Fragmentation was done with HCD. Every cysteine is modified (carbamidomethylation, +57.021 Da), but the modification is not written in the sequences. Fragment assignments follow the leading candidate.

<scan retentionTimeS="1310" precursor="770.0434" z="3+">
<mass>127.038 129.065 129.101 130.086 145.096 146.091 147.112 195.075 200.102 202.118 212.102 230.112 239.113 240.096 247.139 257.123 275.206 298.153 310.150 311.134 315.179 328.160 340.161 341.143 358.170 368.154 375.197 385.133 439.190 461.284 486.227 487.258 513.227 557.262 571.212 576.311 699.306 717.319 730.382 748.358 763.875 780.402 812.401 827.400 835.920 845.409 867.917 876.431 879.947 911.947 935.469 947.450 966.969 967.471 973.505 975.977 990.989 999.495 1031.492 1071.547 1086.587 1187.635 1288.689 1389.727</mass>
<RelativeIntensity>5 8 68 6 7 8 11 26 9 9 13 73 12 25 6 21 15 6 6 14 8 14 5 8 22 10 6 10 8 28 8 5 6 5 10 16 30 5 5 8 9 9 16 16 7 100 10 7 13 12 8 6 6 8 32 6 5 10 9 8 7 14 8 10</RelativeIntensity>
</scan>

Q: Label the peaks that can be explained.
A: y(1) (147.112), y(2) (275.206), y(3) (461.284), y(4) (576.311), y(6) (748.358), y(7) (845.409), y(8) (973.505), y(8)^2 (487.258), y(9) (1086.587), y(10) (1187.635), y(11) (1288.689), y(12) (1389.727), y(14)^2 (812.401), y(15)^2 (876.431), y(16)^2 (911.947), y(17)^2 (975.977), b(2) (230.112), b(3) (358.170), b(4) (486.227), b(5) (557.262), y(1)-18 (129.101), y(1)-17 (130.086), y(7)-18 (827.400), y(14)-64^2 (780.402), y(15)-17^2 (867.917), y(16)-64^2 (879.947), y(17)-18^2 (966.969), y(17)-17^2 (967.471), y(18)-17^2 (1031.492), b(2)-18 (212.102), b(3)-18 (340.161), b(3)-17 (341.143), a(2) (202.118), int. QA (200.102), int. QQ (257.123), int. WK (315.179), int. QQA (328.160), int. PGDD (385.133), int. PGDDW (571.212), int. PGDDWK (699.306)

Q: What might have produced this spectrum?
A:
#1 TQQQAQSM[Oxidation]TTTIKPGDDWKK | 99%

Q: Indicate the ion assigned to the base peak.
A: The peak at m/z 845.409 belongs to y(7), i.e. the last 7 residues (PGDDWKK), charge 1+.

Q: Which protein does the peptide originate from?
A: Probable ATP-dependent RNA helicase DDX6 (DDX6, P26196), residues 55 to 74.

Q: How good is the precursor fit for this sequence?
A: That is an error of -3.5 ppm, since the calculated m/z is 770.0461.